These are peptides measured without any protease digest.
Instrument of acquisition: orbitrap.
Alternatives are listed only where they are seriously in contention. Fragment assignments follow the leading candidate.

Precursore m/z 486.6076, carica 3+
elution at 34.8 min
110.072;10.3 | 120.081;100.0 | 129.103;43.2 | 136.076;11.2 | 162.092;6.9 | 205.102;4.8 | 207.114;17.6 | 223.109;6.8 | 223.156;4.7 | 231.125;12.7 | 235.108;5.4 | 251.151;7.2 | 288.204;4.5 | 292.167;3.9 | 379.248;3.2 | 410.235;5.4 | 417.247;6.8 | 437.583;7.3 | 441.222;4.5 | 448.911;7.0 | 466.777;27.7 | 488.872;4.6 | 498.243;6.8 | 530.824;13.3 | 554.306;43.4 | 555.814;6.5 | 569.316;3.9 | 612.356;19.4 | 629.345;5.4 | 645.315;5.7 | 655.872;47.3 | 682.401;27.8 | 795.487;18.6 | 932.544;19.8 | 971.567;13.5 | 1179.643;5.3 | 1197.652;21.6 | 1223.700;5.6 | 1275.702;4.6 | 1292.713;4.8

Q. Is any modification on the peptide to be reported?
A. No, there is none to report.

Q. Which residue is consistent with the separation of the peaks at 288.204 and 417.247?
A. Observed 129.043, residue mass 129.043, matched to glutamate (E).

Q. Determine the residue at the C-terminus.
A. That is leucine or isoleucine (L/I).

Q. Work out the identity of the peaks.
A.
- 110.072: imm(H)
- 120.081: imm(F)
- 136.076: imm(Y)
- 207.114: a2+
- 223.156: int HL-CO
- 235.108: b2+
- 251.151: int HL
- 288.204: y2+
- 292.167: int YK
- 379.248: int KHL
- 417.247: y3+
- 437.583: y10+++
- 466.777: y7++
- 530.824: y8++
- 554.306: y4+
- 612.356: y9++
- 645.315: b5-H2O+
- 655.872: y10++
- 682.401: y5+
- 795.487: y6+
- 932.544: y7+
- 1223.700: y9+

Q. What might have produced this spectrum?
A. FSYKHLKHERL
Confidence: 99%